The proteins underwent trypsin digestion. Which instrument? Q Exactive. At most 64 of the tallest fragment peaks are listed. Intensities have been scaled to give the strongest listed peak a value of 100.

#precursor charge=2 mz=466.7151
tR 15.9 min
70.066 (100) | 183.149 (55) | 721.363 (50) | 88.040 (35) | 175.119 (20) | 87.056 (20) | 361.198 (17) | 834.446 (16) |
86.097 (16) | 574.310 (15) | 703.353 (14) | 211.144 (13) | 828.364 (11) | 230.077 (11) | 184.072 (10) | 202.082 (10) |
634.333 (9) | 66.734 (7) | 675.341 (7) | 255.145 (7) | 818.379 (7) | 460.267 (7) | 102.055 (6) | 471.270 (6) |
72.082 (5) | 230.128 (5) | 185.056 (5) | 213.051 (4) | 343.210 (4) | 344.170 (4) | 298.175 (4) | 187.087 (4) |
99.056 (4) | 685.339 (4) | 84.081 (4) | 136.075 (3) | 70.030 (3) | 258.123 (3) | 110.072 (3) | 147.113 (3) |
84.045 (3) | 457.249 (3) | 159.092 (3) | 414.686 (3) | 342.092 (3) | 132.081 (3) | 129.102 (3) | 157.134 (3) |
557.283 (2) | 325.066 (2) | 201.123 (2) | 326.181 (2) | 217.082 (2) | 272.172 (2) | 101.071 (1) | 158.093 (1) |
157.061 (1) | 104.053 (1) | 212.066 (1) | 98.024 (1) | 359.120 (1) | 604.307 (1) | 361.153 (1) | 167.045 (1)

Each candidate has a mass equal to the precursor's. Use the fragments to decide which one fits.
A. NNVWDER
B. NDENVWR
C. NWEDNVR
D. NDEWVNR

The answer is B.

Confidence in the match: secure, 99%
Assignments: {"imm V": 72.082, "imm E-H2O": 84.045, "a1": 87.056, "imm D": 88.040, "imm E": 102.055, "y1-NH3": 158.093, "imm W": 159.092, "y1": 175.119, "a2": 202.082, "b2-H2O": 212.066, "b2-NH3": 213.051, "b2": 230.077, "b3-NH3": 342.092, "y2-NH3": 344.170, "b3": 359.120, "y2": 361.198, "y3": 460.267, "y4-NH3": 557.283, "y4": 574.310, "y5-H2O": 685.339, "y5": 703.353, "y6": 818.379}